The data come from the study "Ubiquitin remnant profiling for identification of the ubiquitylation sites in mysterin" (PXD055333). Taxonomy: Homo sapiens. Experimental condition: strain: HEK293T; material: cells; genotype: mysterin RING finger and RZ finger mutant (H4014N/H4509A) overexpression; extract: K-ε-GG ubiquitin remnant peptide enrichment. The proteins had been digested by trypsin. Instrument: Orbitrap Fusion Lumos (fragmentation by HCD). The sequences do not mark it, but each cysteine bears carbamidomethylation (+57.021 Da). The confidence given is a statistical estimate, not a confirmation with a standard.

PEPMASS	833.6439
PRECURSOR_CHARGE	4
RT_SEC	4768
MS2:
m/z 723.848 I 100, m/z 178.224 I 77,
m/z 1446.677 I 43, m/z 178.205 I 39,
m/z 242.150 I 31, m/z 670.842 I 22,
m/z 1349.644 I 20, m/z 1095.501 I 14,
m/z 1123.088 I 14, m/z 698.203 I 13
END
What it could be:
#1 LQMASPEEK(gg)CQQVLEPPYDEMFAAHLR (weak, 60%)
Assigned peaks:
1349.644  y11
1446.677  y12
723.848  y12²⁺
242.150  b2